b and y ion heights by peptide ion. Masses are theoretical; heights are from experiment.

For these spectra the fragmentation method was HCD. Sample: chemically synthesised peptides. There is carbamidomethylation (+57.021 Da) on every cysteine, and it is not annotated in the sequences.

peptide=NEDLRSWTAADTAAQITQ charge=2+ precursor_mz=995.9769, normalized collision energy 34
m/z:147.076 relInt:59 label:y1
m/z:244.093 relInt:18 label:b2
m/z:248.124 relInt:100 label:y2
m/z:361.208 relInt:9 label:y3
m/z:489.267 relInt:4 label:y4
m/z:537.254 relInt:14 label:b9++
m/z:572.773 relInt:12 label:b10++
m/z:628.305 relInt:14 label:b5
m/z:630.286 relInt:18 label:b11++
m/z:680.810 relInt:37 label:b12++
m/z:715.337 relInt:9 label:b6
m/z:716.329 relInt:6 label:b13++
m/z:751.847 relInt:2 label:b14++
m/z:872.418 relInt:5 label:b16++
m/z:874.434 relInt:2 label:y16++
m/z:901.416 relInt:28 label:b7
m/z:1002.464 relInt:28 label:b8
m/z:1073.501 relInt:35 label:b9
m/z:1144.538 relInt:34 label:b10
m/z:1259.565 relInt:70 label:b11
m/z:1360.613 relInt:17 label:b12
m/z:1431.650 relInt:20 label:b13
m/z:1502.687 relInt:37 label:b14
m/z:1519.750 relInt:5 label:y14
m/z:1630.746 relInt:29 label:b15
m/z:1743.830 relInt:5 label:b16

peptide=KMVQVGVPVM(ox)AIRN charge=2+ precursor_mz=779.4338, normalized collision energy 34
m/z:133.061 relInt:8 label:y1
m/z:260.143 relInt:15 label:b2
m/z:289.162 relInt:11 label:y2
m/z:359.211 relInt:30 label:b3
m/z:487.270 relInt:13 label:b4
m/z:586.338 relInt:28 label:b5
m/z:643.360 relInt:12 label:b6
m/z:713.407 relInt:5 label:b13++
m/z:742.428 relInt:30 label:b7
m/z:816.440 relInt:100 label:y7
m/z:915.508 relInt:12 label:y8
m/z:972.530 relInt:83 label:y9
m/z:1071.598 relInt:42 label:y10
m/z:1199.656 relInt:29 label:y11
m/z:1298.725 relInt:13 label:y12

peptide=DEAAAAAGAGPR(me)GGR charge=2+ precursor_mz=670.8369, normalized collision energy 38
m/z:175.119 relInt:13 label:y1
m/z:245.077 relInt:87 label:b2
m/z:289.162 relInt:8 label:y3
m/z:316.114 relInt:85 label:b3
m/z:342.699 relInt:8 label:y7++
m/z:371.209 relInt:8 label:y8++
m/z:387.151 relInt:53 label:b4
m/z:406.728 relInt:9 label:y9++
m/z:442.246 relInt:9 label:y10++
m/z:458.188 relInt:28 label:b5
m/z:477.765 relInt:18 label:y11++
m/z:513.284 relInt:16 label:y12++
m/z:529.225 relInt:10 label:b6
m/z:548.802 relInt:40 label:y13++
m/z:613.323 relInt:100 label:y14++
m/z:812.449 relInt:11 label:y9
m/z:883.486 relInt:12 label:y10
m/z:954.523 relInt:10 label:y11

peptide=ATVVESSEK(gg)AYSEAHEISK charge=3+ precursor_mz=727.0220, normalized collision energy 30
m/z:147.113 relInt:18 label:y1
m/z:173.092 relInt:34 label:b2
m/z:234.145 relInt:23 label:y2
m/z:272.160 relInt:16 label:b3
m/z:347.229 relInt:11 label:y3
m/z:476.271 relInt:17 label:y4
m/z:567.775 relInt:9 label:y10++
m/z:613.330 relInt:18 label:y5
m/z:684.367 relInt:19 label:y6
m/z:688.844 relInt:13 label:y11++
m/z:753.365 relInt:13 label:y12++
m/z:796.881 relInt:18 label:y13++
m/z:813.410 relInt:10 label:y7
m/z:840.397 relInt:59 label:y14++
m/z:900.442 relInt:43 label:y8
m/z:904.919 relInt:91 label:y15++
m/z:954.453 relInt:100 label:y16++
m/z:1003.987 relInt:29 label:y17++
m/z:1063.505 relInt:44 label:y9
m/z:1116.553 relInt:13 label:b10
m/z:1134.543 relInt:48 label:y10

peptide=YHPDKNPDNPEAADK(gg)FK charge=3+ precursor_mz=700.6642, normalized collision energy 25
m/z:147.113 relInt:5 label:y1
m/z:294.181 relInt:3 label:y2
m/z:301.130 relInt:66 label:b2
m/z:484.217 relInt:4 label:b8++
m/z:510.261 relInt:26 label:y8++
m/z:536.319 relInt:3 label:y3
m/z:541.239 relInt:4 label:b9++
m/z:654.286 relInt:9 label:b11++
m/z:673.323 relInt:7 label:y11++
m/z:689.805 relInt:5 label:b12++
m/z:722.383 relInt:10 label:y5
m/z:755.347 relInt:4 label:b6
m/z:793.420 relInt:19 label:y6
m/z:794.392 relInt:9 label:y13++
m/z:900.432 relInt:100 label:y15++
m/z:922.463 relInt:6 label:y7
m/z:967.427 relInt:5 label:b8
m/z:1019.516 relInt:23 label:y8
m/z:1081.470 relInt:10 label:b9
m/z:1345.638 relInt:6 label:y11

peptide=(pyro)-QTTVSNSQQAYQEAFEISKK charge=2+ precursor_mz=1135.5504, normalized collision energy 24
m/z:147.113 relInt:19 label:y1
m/z:275.208 relInt:19 label:y2
m/z:314.135 relInt:5 label:b3
m/z:362.240 relInt:96 label:y3
m/z:413.203 relInt:73 label:b4
m/z:475.324 relInt:46 label:y4
m/z:500.235 relInt:26 label:b5
m/z:604.366 relInt:48 label:y5
m/z:614.278 relInt:9 label:b6
m/z:701.310 relInt:50 label:b7
m/z:751.435 relInt:40 label:y6
m/z:785.399 relInt:6 label:y13++
m/z:822.472 relInt:43 label:y7
m/z:828.915 relInt:31 label:y14++
m/z:885.936 relInt:38 label:y15++
m/z:929.453 relInt:100 label:y16++
m/z:951.515 relInt:36 label:y8
m/z:957.427 relInt:40 label:b9
m/z:978.987 relInt:24 label:y17++
m/z:1028.464 relInt:81 label:b10
m/z:1079.573 relInt:49 label:y9
m/z:1191.528 relInt:19 label:b11
m/z:1242.636 relInt:64 label:y10
m/z:1313.674 relInt:61 label:y11
m/z:1441.732 relInt:36 label:y12
m/z:1519.666 relInt:7 label:b14
m/z:1569.791 relInt:13 label:y13
m/z:1656.823 relInt:16 label:y14
m/z:1770.866 relInt:10 label:y15
m/z:1857.898 relInt:10 label:y16

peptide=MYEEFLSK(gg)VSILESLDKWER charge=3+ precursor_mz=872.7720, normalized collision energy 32
m/z:175.119 relInt:35 label:y1
m/z:295.111 relInt:56 label:b2
m/z:424.154 relInt:43 label:b3
m/z:553.196 relInt:25 label:b4
m/z:618.336 relInt:34 label:y4
m/z:688.364 relInt:20 label:y11++
m/z:737.899 relInt:22 label:y12++
m/z:902.484 relInt:100 label:y14++
m/z:933.479 relInt:61 label:y7
m/z:959.026 relInt:34 label:y15++
m/z:1032.560 relInt:63 label:y16++
m/z:1062.521 relInt:57 label:y8
m/z:1097.081 relInt:53 label:y17++
m/z:1161.602 relInt:58 label:y18++
m/z:1175.605 relInt:87 label:y9
m/z:1375.722 relInt:83 label:y11
m/z:1474.790 relInt:22 label:y12

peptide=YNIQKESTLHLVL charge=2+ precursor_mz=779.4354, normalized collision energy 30
m/z:231.170 relInt:5 label:y2
m/z:278.114 relInt:79 label:b2
m/z:344.254 relInt:2 label:y3
m/z:391.198 relInt:17 label:b3
m/z:481.313 relInt:12 label:y4
m/z:519.256 relInt:7 label:b4
m/z:584.340 relInt:2 label:y10++
m/z:607.812 relInt:100 label:b10++
m/z:640.882 relInt:4 label:y11++
m/z:647.351 relInt:2 label:b5
m/z:664.354 relInt:55 label:b11++
m/z:697.904 relInt:3 label:y12++
m/z:713.888 relInt:21 label:b12++
m/z:776.394 relInt:6 label:b6
m/z:782.477 relInt:4 label:y7
m/z:863.426 relInt:2 label:b7
m/z:911.520 relInt:6 label:y8
m/z:964.473 relInt:4 label:b8
m/z:1039.615 relInt:9 label:y9
m/z:1077.557 relInt:25 label:b9
m/z:1167.673 relInt:9 label:y10
m/z:1214.616 relInt:8 label:b10
m/z:1280.757 relInt:2 label:y11

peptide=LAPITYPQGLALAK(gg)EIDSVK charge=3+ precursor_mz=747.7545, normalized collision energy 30
m/z:147.113 relInt:8 label:y1
m/z:185.128 relInt:11 label:b2
m/z:246.181 relInt:2 label:y2
m/z:282.181 relInt:5 label:b3
m/z:333.213 relInt:10 label:y3
m/z:395.265 relInt:1 label:b4
m/z:448.240 relInt:7 label:y4
m/z:466.756 relInt:6 label:y7++
m/z:502.275 relInt:10 label:y8++
m/z:558.817 relInt:11 label:y9++
m/z:561.324 relInt:7 label:y5
m/z:594.335 relInt:5 label:y10++
m/z:650.877 relInt:1 label:y11++
m/z:659.376 relInt:1 label:b6
m/z:679.388 relInt:2 label:y12++
m/z:690.367 relInt:15 label:y6
m/z:743.417 relInt:2 label:y13++
m/z:791.944 relInt:100 label:y14++
m/z:873.475 relInt:22 label:y15++
m/z:923.999 relInt:24 label:y16++
m/z:932.505 relInt:19 label:y7
m/z:941.509 relInt:14 label:b9
m/z:980.541 relInt:6 label:y17++
m/z:1003.542 relInt:25 label:y8
m/z:1029.068 relInt:12 label:y18++
m/z:1054.593 relInt:3 label:b10
m/z:1116.626 relInt:12 label:y9
m/z:1125.630 relInt:3 label:b11
m/z:1187.663 relInt:12 label:y10
m/z:1300.747 relInt:2 label:y11
m/z:1357.769 relInt:6 label:y12
m/z:1485.827 relInt:1 label:y13
m/z:1582.880 relInt:6 label:y14